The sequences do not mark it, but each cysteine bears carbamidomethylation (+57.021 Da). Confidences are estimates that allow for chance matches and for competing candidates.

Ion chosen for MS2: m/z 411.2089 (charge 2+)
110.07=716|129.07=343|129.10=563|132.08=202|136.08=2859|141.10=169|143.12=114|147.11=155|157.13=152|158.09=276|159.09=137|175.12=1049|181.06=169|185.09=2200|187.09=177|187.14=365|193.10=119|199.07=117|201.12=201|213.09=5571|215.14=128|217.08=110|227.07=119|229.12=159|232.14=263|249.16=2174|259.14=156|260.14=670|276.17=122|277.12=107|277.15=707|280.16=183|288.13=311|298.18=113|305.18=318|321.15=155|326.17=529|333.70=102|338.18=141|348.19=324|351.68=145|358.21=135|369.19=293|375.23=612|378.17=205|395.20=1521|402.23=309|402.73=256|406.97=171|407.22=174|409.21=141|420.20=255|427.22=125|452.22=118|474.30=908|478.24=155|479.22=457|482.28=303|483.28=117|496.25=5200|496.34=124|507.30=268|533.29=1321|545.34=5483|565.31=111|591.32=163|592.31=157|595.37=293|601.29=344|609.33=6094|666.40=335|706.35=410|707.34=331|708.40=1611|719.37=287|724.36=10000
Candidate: [-17.0265]-QTLASYR, probability 0.85; alternatively something unlisted, probability 0.15
Modifications: cyclisation to pyroglutamate on the N-terminus
Elemental formula: C36H56N10O12
Calculated monoisotopic mass: 820.4079 Da
Mass error: -5.7 ppm
Intensity explained: 42%
Cleavages seen: 4 of 6
Precursor neutral mass: 820.403 Da
Order not shown by the fragments: Q1-T2, A4-S5
Peak assignments: y1 at 175.12 | y2 at 338.18 | y4 at 496.25 | y5 at 609.33 | b2 at 213.09 | b3 at 326.17 | y1-NH3 at 158.09 | y2-NH3 at 321.15 | y4-H2O at 478.24 | y4-NH3 at 479.22 | y5-H2O at 591.32 | y5-NH3 at 592.31 | a2 at 185.09 | a3 at 298.18 | int. TL-CO at 187.14 | int. TL at 215.14 | immonium Y at 136.08

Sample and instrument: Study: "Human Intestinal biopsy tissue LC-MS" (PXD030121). Sample organism: Homo sapiens. Sample details: material: colon biopsy tissue; clinical group: severe ulcerative colitis; treatment: none (no infliximab history). enzyme=trypsin. These are HCD spectra acquired on Orbitrap Exploris 480.